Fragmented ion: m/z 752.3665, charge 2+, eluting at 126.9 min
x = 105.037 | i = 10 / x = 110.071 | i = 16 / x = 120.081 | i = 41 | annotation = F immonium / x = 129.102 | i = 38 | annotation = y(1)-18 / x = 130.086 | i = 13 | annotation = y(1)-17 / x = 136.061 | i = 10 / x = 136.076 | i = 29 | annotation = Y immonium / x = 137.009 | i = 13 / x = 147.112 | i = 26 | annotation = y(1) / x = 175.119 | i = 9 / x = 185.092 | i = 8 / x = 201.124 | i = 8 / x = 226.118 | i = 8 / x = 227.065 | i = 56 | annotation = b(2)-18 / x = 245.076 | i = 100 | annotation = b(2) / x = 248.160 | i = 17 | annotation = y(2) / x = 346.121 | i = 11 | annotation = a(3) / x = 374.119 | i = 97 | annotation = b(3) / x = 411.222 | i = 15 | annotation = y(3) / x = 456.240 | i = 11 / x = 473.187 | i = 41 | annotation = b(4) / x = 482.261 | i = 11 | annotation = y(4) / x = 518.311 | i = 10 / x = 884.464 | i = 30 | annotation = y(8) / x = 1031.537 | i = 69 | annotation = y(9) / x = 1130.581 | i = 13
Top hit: [+42.0106]-SDEVFSTTLAYTK
Reliability: confident
Modifications: acetylation on the N-terminus; Molecular formula: C67H102N14O25; Monoisotopic mass: 1502.7141 Da; Neutral mass: 1502.718 Da

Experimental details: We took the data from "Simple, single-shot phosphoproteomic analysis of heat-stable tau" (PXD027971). The study covers Macaca mulatta and Rattus norvegicus. The sample: material: dorsolateral prefrontal cortex; time: 28.6 years of age; age group: aged; extract: heat-stable fraction, total lysate (unenriched). Peptides were produced with trypsin as the protease. Data were collected on Q Exactive.